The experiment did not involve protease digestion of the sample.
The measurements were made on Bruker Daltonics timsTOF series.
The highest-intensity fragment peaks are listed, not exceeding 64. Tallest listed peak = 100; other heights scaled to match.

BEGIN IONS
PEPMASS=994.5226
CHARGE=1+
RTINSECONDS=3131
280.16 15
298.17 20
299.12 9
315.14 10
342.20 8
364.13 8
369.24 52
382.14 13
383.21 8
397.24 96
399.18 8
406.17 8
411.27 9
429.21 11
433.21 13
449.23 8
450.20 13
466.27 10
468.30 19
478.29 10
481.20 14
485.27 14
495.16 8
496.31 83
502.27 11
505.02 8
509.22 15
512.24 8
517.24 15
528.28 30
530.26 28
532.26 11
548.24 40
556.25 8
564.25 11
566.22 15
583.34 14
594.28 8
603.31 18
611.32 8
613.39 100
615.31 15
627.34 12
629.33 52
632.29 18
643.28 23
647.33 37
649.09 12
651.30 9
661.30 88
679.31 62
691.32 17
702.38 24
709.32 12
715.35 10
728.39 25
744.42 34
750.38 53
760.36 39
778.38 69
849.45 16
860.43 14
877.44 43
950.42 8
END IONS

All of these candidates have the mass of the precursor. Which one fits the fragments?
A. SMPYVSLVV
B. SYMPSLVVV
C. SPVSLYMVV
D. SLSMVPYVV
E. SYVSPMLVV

SYMPSLVVV (B).

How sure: 0.99
Identified fragments:
m/z 280.16: int PSL-H2O
m/z 298.17: int PSL
m/z 382.14: b3
m/z 397.24: int PSLV
m/z 429.21: int MPSL
m/z 496.31: int PSLVV
m/z 566.22: b5
m/z 613.39: y6
m/z 661.30: b6-H2O
m/z 679.31: b6
m/z 744.42: y7
m/z 750.38: a7
m/z 760.36: b7-H2O
m/z 778.38: b7
m/z 849.45: a8
m/z 877.44: b8